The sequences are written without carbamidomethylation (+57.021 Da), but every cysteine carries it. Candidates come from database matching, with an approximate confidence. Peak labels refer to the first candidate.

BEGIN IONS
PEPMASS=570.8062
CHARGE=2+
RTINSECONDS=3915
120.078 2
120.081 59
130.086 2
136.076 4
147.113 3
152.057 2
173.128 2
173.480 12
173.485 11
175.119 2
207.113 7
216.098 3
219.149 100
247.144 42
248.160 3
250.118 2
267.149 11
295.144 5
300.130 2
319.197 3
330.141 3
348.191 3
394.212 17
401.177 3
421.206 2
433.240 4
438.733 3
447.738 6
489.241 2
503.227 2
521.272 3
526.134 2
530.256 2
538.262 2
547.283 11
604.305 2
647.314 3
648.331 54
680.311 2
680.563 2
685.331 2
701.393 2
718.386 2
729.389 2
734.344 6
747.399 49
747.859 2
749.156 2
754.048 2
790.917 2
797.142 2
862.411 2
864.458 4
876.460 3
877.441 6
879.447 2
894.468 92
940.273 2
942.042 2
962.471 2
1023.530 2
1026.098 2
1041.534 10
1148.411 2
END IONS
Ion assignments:
120.081: immonium F
130.086: y1-NH3
147.113: y1
216.098: TN internal
219.149: a2
247.144: b2
248.160: y2
267.149: FF-CO internal
295.144: FF internal
300.130: NNA internal
319.197: y3
330.141: TNN internal
348.191: FVT internal
394.212: b3
401.177: TNNA internal
433.240: y4
438.733: y8-H2O²⁺
447.738: y8²⁺
521.272: y9²⁺
530.256: y5-NH3
547.283: y5
648.331: y6
729.389: y7-H2O
747.399: y7
876.460: y8-H2O
877.441: y8-NH3
894.468: y8
1023.530: y9-H2O
1041.534: y9
Interpretation: VFFVTNNATK (confident)
Molecular formula: C53H81N13O15; Mass error: +0.3 ppm; Share of listed intensity explained: 84%; From protein: Phosphoglycolate phosphatase (CHLRE_10g438100v5, A8IG47); Protein's organism: Chlamydomonas reinhardtii; Observed mass: 1139.598 Da; Residues the ladder does not order: none

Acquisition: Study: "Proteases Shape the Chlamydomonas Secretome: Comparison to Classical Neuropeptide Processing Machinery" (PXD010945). Origin (species): Chlamydomonas reinhardtii. Sample conditions: material: soluble secretome of mating gametes; extract: SDS-PAGE gel slice, tryptic digest. enzyme=trypsin. These are HCD spectra acquired on Orbitrap Fusion.